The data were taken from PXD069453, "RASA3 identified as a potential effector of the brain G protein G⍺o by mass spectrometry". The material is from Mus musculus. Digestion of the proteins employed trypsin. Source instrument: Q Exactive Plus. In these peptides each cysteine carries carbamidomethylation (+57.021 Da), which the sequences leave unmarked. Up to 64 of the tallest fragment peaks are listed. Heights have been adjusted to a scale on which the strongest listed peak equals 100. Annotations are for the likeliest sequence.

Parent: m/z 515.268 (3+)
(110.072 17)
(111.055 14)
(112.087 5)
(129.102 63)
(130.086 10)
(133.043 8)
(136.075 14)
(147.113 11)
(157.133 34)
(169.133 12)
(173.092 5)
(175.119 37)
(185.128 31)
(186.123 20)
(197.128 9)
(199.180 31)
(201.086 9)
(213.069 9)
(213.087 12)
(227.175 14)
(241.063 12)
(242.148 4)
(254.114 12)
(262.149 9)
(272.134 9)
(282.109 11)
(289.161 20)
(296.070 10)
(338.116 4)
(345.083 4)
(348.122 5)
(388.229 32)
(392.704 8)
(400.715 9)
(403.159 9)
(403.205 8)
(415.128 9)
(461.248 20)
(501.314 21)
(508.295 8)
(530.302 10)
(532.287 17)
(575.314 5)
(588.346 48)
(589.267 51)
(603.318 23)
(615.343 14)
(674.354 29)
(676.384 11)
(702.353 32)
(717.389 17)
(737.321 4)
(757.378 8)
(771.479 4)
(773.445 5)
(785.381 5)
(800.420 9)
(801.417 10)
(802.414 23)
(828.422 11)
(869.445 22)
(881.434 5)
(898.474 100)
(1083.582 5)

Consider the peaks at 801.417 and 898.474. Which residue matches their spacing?
For a gap of 97.057, the match is proline (P), with residue mass 97.053.

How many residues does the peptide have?
14 residues long.

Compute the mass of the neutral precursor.
The value is 1542.782 Da, the product of (m/z − 1.00728) and 3.

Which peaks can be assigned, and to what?
175.119 is y1; 289.161 is y2; 403.205 is y3; 589.267 is y5; 702.353 is y6; 801.417 is y7; 898.474 is y8; 1083.582 is y10; 185.128 is b2; 272.134 is y2-NH3; 392.704 is y7-NH3++; 881.434 is y8-NH3; 157.133 is a2; 348.122 is int. AEM(ox); 112.087 is Imm-R-NH3

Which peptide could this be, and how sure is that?
IAEM(ox)GKPVLGENNR
ID confidence: 99%

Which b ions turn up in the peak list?
b2.

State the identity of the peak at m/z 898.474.
It is y8 at m/z 898.474: the last 8 residues (PVLGENNR), charge 1+.